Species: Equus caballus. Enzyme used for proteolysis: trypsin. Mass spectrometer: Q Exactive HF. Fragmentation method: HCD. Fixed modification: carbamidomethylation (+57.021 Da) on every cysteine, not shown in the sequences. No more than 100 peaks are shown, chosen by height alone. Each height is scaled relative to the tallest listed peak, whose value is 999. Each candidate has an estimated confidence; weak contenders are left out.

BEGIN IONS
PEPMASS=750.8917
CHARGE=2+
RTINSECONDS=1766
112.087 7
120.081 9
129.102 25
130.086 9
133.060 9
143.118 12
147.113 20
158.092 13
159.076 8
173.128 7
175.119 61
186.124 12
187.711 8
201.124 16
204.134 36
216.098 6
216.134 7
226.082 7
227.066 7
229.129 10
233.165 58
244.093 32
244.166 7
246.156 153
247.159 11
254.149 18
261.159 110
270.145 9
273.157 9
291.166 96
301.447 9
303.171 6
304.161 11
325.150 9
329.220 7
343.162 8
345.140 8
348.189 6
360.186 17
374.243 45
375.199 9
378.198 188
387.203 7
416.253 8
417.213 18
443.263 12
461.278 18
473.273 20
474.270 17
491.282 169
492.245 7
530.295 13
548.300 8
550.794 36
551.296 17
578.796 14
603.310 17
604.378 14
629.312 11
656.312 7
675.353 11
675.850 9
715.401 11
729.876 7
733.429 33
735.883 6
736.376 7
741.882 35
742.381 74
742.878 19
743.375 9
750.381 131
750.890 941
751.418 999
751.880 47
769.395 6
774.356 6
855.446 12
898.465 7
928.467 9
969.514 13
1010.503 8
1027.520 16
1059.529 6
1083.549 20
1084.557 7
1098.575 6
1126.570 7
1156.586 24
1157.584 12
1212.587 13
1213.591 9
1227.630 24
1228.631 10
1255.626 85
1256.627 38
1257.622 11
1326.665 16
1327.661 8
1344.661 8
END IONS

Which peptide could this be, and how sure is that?
ASLENNLREVEAR (firm)

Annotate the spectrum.
112.087 imm(R-NH3), 158.092 y1-NH3, 159.076 b2, 175.119 y1, 229.129 y2-NH3, 244.166 a3, 246.156 y2, 247.159 y2 isotope, 254.149 b3-H2O, 375.199 y3, 474.270 y4, 550.794 y9++, 551.296 y9++ isotope, 603.310 y5, 741.882 parent-H2O++, 750.890 parent++, 898.465 b8, 969.514 y8-NH3, 1027.520 b9, 1083.549 y9-NH3, 1084.557 y9-NH3 isotope, 1212.587 y10-NH3, 1213.591 y10-NH3 isotope, 1227.630 a11, 1228.631 a11 isotope, 1255.626 b11, 1256.627 b11 isotope, 1257.622 b11 2nd isotope, 1326.665 b12, 1327.661 b12 isotope

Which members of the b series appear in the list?
b2, b8, b9, b11 and b12.

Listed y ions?
y1, y2, y3, y4, y5 and y9.

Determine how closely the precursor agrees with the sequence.
We calculate m/z 750.8919, so the error is -0.2 ppm.